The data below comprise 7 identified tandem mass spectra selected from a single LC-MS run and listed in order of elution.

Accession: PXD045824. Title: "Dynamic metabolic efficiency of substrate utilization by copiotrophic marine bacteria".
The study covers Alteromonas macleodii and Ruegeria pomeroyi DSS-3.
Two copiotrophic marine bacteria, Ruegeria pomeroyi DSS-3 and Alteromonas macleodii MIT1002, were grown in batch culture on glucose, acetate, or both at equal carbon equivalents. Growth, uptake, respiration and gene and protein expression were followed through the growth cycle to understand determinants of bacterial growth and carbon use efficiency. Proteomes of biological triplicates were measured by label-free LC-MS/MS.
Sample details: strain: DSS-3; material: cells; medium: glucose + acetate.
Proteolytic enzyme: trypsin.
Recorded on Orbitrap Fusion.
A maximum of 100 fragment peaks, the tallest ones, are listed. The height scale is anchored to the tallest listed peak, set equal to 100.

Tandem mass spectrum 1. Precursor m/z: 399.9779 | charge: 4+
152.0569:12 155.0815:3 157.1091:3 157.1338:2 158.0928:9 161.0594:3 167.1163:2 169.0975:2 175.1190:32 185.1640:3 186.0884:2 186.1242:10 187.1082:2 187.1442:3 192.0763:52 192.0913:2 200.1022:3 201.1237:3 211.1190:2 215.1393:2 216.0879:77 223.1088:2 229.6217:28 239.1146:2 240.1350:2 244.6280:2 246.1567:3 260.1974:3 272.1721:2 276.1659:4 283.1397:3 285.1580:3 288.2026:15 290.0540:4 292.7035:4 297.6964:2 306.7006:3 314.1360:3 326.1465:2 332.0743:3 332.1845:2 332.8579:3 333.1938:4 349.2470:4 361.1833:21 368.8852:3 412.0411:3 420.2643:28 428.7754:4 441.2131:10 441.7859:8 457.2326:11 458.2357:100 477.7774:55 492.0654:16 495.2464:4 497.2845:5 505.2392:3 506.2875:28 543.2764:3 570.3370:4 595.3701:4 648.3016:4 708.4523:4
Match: RRVVTINDGKPGER
Confidence in the match: confident
Stretches of unproven order: V3-T5, I6-N7, G12-E13
Ions assigned: 458.2357 is y4; 477.7774 is b8(2+); 175.1190 is y1; 229.6217 is y4(2+); 506.2875 is b9(2+); 420.2643 is b7(2+); 361.1833 is y3; 186.1242 is internal GK; 441.2131 is y4-NH3; 158.0928 is y1-NH3; 497.2845 is b9-H2O(2+); 595.3701 is b5-NH3; 708.4523 is b6-NH3; 570.3370 is b10(2+); 306.7006 is b5(2+); 285.1580 is y5-NH3(2+); 157.1091 is b2(2+); 201.1237 is internal VT; 155.0815 is internal PG; 187.1442 is internal TI-CO; 297.6964 is b5-H2O(2+); 215.1393 is internal TI

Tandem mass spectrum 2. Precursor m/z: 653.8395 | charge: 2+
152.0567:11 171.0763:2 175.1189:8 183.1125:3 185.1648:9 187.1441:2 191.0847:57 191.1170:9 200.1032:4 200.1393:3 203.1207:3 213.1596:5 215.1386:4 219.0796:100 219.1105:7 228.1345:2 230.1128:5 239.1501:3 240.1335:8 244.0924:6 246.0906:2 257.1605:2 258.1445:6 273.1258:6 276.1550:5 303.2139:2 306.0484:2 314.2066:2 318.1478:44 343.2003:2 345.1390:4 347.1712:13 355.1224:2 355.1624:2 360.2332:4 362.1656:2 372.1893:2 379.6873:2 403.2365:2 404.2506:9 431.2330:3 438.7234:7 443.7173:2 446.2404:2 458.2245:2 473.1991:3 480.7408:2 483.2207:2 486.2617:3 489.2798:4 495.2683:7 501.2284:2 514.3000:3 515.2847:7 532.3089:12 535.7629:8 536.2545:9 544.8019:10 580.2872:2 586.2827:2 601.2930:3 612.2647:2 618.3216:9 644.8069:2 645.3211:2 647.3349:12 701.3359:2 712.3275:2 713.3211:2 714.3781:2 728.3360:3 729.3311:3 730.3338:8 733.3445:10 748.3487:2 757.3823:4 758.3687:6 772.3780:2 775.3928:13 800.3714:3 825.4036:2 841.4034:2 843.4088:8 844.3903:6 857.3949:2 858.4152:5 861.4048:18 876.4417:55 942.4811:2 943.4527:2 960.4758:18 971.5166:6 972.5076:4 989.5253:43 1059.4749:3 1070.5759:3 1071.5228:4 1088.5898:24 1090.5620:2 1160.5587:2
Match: SMVLTQDQKEK
Confidence in the match: confident
Stretches of unproven order: S1-M2
Ions assigned: 219.0796 is b2; 191.0847 is a2; 876.4417 is y7; 318.1478 is b3; 989.5253 is y8; 1088.5898 is y9; 775.3928 is y6; 647.3349 is y5; 532.3089 is y4; 544.8019 is y9(2+); 185.1648 is internal VL-CO; 404.2506 is y3; 495.2683 is y8(2+); 438.7234 is y7(2+); 515.2847 is y4-NH3; 758.3687 is y6-NH3; 258.1445 is y2-H2O; 971.5166 is y8-H2O; 244.0924 is internal QD; 230.1128 is internal TQ; 213.1596 is internal VL; 276.1550 is y2; 972.5076 is y8-NH3; 345.1390 is internal TQD; 757.3823 is y6-H2O; 215.1386 is internal LT; 514.3000 is y4-H2O; 431.2330 is b4; 486.2617 is y8-H2O(2+); 1070.5759 is y9-H2O; 473.1991 is internal TQDQ; 458.2245 is internal LTQD; 645.3211 is precursor-NH3(2+); 1160.5587 is b10; 501.2284 is internal DQKE; 314.2066 is internal VLT; 372.1893 is internal DQK; 187.1441 is internal LT-CO; 403.2365 is a4; 257.1605 is internal QK; 343.2003 is internal LTQ; 379.6873 is y6-NH3(2+)

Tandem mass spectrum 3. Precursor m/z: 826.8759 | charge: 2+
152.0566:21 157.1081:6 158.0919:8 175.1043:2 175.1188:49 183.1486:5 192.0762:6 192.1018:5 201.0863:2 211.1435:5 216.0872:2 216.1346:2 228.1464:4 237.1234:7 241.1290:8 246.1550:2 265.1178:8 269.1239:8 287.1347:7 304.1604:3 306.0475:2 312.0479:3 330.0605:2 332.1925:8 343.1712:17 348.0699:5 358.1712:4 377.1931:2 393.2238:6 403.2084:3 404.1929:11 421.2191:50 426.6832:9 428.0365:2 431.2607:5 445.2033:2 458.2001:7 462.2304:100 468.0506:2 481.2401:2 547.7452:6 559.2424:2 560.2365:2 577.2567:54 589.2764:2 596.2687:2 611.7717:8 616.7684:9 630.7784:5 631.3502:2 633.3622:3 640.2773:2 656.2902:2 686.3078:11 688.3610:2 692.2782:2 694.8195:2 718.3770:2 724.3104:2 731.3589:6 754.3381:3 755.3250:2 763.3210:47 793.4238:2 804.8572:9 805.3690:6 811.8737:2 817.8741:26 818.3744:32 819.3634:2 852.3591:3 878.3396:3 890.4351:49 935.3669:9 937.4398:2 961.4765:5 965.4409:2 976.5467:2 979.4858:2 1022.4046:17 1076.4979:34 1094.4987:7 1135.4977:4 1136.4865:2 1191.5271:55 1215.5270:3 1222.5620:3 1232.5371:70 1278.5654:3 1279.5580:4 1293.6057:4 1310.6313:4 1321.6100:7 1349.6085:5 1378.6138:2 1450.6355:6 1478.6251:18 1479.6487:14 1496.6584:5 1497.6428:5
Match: YTRPISGDADDSAER
Confidence in the match: confident
Stretches of unproven order: Y1-T2
Ions assigned: 462.2304 is y4; 1232.5371 is y12; 1191.5271 is b11; 577.2567 is y5; 421.2191 is b3; 890.4351 is b8; 175.1188 is y1; 763.3210 is y7; 1076.4979 is b10; 818.3744 is precursor-NH3(2+); 817.8741 is precursor-H2O(2+); 1478.6251 is b14; 1022.4046 is y10; 686.3078 is y13-NH3(2+); 404.1929 is b3-NH3; 935.3669 is y9; 616.7684 is y12(2+); 265.1178 is b2; 158.0919 is y1-NH3; 287.1347 is y2-NH3; 237.1234 is a2; 1450.6355 is a14; 157.1081 is y1-H2O; 393.2238 is a3; 183.1486 is internal PI-CO; 211.1435 is internal PI; 1349.6085 is b13; 961.4765 is b9; 630.7784 is b12-H2O(2+); 358.1712 is y3-NH3; 1135.4977 is y11; 1215.5270 is y12-NH3; 878.3396 is y8; 403.2084 is b3-H2O; 304.1604 is y2; 1278.5654 is b12; 718.3770 is b6; 560.2365 is y5-NH3; 596.2687 is b11(2+); 631.3502 is b5; 694.8195 is y13(2+); 559.2424 is y5-H2O; 692.2782 is y6; 445.2033 is y4-NH3; 481.2401 is b9(2+); 201.0863 is internal AE

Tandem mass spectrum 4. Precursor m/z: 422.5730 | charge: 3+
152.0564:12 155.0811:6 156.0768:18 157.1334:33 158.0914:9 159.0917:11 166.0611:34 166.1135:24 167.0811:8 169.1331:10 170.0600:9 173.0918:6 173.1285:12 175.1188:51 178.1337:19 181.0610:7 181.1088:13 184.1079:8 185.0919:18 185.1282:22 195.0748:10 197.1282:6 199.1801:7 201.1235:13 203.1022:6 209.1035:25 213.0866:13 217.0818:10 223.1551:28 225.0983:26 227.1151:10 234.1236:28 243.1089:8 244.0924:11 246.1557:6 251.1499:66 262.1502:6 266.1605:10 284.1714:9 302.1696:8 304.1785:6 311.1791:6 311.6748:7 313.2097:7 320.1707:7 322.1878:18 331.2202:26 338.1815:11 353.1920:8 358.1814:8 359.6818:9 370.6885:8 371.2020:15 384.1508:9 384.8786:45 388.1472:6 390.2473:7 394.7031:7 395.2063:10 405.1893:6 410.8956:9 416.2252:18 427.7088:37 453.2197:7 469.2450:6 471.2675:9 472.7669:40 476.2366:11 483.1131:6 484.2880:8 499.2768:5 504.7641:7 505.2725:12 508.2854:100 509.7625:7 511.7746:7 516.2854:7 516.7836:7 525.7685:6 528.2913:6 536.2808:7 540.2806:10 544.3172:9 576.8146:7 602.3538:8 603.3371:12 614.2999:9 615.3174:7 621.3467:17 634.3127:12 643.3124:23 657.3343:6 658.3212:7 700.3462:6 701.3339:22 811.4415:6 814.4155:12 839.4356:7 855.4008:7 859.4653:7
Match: LHAILSGQDRR
Confidence in the match: confident
Stretches of unproven order: S6-D9
Ions assigned: 508.2854 is y9(2+); 251.1499 is b2; 175.1188 is y1; 384.8786 is y10(3+); 472.7669 is y8(2+); 223.1551 is a2; 331.2202 is y2; 166.1135 is y2(2+); 701.3339 is y6-NH3; 416.2252 is y7(2+); 322.1878 is b3; 814.4155 is y7-NH3; 614.2999 is y5-NH3; 158.0914 is y1-NH3; 359.6818 is y6(2+); 576.8146 is y10(2+); 313.2097 is y2-H2O; 304.1785 is b3-H2O; 700.3462 is y6-H2O; 388.1472 is internal SGQD; 499.2768 is y9-H2O(2+)

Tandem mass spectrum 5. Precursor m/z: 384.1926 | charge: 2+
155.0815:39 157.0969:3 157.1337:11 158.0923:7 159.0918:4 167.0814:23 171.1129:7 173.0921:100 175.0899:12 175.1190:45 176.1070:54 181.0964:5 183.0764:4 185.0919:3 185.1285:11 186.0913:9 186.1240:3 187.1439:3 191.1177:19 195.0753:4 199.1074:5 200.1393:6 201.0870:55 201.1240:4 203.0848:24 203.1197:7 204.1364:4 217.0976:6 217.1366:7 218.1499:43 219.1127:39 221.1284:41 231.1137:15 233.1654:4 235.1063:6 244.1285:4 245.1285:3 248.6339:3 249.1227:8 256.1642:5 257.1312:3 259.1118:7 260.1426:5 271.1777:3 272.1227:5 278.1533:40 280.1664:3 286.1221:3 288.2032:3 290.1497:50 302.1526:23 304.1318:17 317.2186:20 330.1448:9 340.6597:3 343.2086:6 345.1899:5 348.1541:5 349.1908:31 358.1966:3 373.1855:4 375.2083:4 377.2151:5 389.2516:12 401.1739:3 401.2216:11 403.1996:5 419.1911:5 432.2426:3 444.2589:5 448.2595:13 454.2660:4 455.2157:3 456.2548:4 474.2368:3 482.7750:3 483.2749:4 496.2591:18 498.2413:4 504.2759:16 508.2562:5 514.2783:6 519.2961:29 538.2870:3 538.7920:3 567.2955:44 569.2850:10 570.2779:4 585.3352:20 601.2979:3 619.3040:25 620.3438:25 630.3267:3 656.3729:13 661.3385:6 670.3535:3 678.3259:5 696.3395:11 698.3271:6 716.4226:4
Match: AEAFAMK
Confidence in the match: confident
Stretches of unproven order: M6-K7
Ions assigned: 173.0921 is a2; 201.0870 is b2; 290.1497 is internal AFA; 567.2955 is y5; 278.1533 is y2; 349.1908 is y3; 496.2591 is y4; 696.3395 is y6; 330.1448 is internal EAF-H2O; 260.1426 is y2-H2O; 348.1541 is internal EAF; 678.3259 is y6-H2O; 419.1911 is b4; 272.1227 is b3; 183.0764 is b2-H2O; 244.1285 is a3; 248.6339 is y4(2+)
Likely co-fragmented peptide: FTAMVAK [z=2] - 218.1499 is y2; 249.1227 is b2; 317.2186 is y3; 448.2595 is y4; 519.2961 is y5; 620.3438 is y6

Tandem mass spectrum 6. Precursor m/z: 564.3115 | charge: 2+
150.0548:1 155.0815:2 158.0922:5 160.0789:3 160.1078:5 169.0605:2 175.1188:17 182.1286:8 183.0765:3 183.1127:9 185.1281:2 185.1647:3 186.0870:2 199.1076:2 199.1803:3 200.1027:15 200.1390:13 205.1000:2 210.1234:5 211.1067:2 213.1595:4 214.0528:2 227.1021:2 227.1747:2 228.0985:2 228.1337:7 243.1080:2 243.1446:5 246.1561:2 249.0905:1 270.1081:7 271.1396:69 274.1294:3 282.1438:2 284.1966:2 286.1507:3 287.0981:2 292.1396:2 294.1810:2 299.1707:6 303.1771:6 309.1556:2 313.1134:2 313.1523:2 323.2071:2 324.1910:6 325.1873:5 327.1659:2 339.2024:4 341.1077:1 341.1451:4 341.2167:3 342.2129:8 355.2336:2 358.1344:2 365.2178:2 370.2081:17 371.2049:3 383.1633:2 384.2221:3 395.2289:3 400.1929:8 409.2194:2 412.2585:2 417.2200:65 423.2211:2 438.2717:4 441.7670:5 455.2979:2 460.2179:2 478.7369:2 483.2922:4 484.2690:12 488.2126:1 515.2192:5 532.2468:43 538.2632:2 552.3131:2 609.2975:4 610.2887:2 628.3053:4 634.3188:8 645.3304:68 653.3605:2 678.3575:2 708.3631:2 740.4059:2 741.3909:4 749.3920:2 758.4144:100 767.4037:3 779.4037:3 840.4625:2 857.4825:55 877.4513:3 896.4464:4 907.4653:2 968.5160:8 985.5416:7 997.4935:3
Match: AAQVLLDNGAR
Confidence in the match: confident
Stretches of unproven order: none
Ions assigned: 758.4144 is y7; 271.1396 is b3; 645.3304 is y6; 417.2200 is y4; 857.4825 is y8; 532.2468 is y5; 175.1188 is y1; 370.2081 is b4; 200.1027 is internal AQ; 200.1390 is internal QV-CO; 484.2690 is y9-H2O(2+); 400.1929 is y4-NH3; 342.2129 is a4; 968.5160 is y9-NH3; 228.1337 is internal QV; 985.5416 is y9; 303.1771 is y3; 299.1707 is internal AQV; 243.1446 is a3; 158.0922 is y1-NH3; 515.2192 is y5-NH3; 741.3909 is y7-NH3; 628.3053 is y6-NH3; 213.1595 is internal VL; 483.2922 is b5; 286.1507 is y3-NH3; 199.1803 is internal LL-CO; 185.1647 is internal VL-CO; 341.2167 is internal QVL; 455.2979 is a5; 246.1561 is y2; 840.4625 is y8-NH3; 287.0981 is internal DNG; 227.1747 is internal LL; 740.4059 is y7-H2O; 243.1080 is internal NGA; 358.1344 is internal DNGA
Likely co-fragmented peptide: ANPEEGGKQAVAEAYR [z=3] - 186.0870 is b2; 409.2194 is y3; 538.2632 is y4; 609.2975 is y5; 708.3631 is y6; 779.4037 is y7; 907.4653 is y8

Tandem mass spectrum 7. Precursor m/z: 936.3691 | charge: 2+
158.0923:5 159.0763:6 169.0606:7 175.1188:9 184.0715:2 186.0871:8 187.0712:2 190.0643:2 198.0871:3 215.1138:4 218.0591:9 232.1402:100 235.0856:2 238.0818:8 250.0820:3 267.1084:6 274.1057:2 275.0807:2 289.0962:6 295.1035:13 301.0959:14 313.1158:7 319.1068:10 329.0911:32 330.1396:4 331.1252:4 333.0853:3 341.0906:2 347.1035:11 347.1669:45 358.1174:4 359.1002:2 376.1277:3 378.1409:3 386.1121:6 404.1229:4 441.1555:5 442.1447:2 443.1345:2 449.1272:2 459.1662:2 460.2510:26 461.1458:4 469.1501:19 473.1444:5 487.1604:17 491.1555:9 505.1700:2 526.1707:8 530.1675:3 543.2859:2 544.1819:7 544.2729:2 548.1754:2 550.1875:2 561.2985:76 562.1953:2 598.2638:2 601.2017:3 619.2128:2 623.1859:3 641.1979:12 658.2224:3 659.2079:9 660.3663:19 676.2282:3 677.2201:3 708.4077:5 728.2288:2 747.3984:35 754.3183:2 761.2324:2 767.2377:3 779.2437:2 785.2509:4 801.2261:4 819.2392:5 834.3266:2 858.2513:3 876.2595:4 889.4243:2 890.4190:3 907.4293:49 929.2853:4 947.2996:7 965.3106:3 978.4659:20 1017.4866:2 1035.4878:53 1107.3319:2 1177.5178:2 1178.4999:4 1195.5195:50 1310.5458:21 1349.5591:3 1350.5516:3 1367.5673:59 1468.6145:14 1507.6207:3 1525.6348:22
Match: EGC(+57.02)GTGDC(+57.02)GAC(+57.02)SVTLDGR
Confidence in the match: confident
Stretches of unproven order: E1-G2
Ions assigned: 232.1402 is y2; 561.2985 is y5; 1367.5673 is y13; 1035.4878 is y10; 1195.5195 is y11; 907.4293 is y8; 347.1669 is y3; 747.3984 is y7; 329.0911 is b3-H2O; 460.2510 is y4; 1525.6348 is y15; 1310.5458 is y12; 978.4659 is y9; 660.3663 is y6; 487.1604 is b5-H2O; 1468.6145 is y14; 347.1035 is b3; 319.1068 is a3; 218.0591 is internal GC(+57.02); 175.1188 is y1; 659.2079 is b7-H2O; 169.0606 is b2-H2O; 544.1819 is b6-H2O; 947.2996 is b10-H2O; 386.1121 is b4-H2O; 289.0962 is internal C(+57.02)GA; 159.0763 is a2; 819.2392 is b8-H2O; 158.0923 is y1-NH3; 876.2595 is b9-H2O; 331.1252 is internal GTGD; 330.1396 is y3-NH3; 215.1138 is y2-NH3; 404.1229 is b4; 1178.4999 is y11-NH3; 1350.5516 is y13-NH3; 1349.5591 is y13-H2O; 1507.6207 is y15-H2O; 376.1277 is a4; 677.2201 is b7; 333.0853 is internal GDC(+57.02); 965.3106 is b10; 187.0712 is b2; 505.1700 is b5; 889.4243 is y8-H2O; 449.1272 is internal C(+57.02)GAC(+57.02); 562.1953 is b6; 544.2729 is y5-NH3; 754.3183 is y15-H2O(2+); 834.3266 is y16-H2O(2+); 543.2859 is y5-H2O; 274.1057 is internal TGD; 275.0807 is internal GC(+57.02)G; 1017.4866 is y10-H2O; 1107.3319 is b11-H2O; 1177.5178 is y11-H2O; 190.0643 is internal GC(+57.02)-CO; 598.2638 is y11(2+)